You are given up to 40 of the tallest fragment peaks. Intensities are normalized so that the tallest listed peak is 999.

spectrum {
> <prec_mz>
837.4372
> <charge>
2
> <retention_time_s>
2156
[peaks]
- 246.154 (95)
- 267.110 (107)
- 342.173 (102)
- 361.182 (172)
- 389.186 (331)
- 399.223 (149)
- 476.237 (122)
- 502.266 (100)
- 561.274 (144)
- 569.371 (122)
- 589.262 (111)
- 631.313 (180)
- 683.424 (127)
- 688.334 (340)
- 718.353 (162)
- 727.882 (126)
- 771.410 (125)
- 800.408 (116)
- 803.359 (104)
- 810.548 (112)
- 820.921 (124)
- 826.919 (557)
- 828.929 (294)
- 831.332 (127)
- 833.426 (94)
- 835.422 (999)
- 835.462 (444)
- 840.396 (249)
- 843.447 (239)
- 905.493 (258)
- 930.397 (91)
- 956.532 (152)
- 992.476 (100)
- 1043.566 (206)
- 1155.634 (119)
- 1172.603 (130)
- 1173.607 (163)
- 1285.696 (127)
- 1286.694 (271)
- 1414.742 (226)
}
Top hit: MKELESLC(+57.02)NPIIAR (prob. 0.99)
Modified residues: carbamidomethylation on C8 | Precursor mass error: -2.5 ppm | Bond coverage: 9 of 13 | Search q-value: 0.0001 | Neutral mass: 1672.860 Da | Order not fixed by the main ion series: M1-K2, P10-I12, A13-R14
Peak annotations: 389.186 = b3, 828.929 = precursor-NH3^2, 843.447 = y7, 1414.742 = y12, 1043.566 = y9, 631.313 = b5, 1173.607 = y10+i, 718.353 = b6, 956.532 = y8, 1172.603 = y10, 683.424 = y6, 1285.696 = y11, 569.371 = y5, 502.266 = b4, 246.154 = y2

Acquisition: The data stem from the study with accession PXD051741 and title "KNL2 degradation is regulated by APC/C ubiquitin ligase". Sample organism: Arabidopsis thaliana. Recorded for this sample: extract: IgG bead affinity purification, in-gel tryptic digest. The protein sample was treated with trypsin for digestion. What were the spectra measured on? maXis.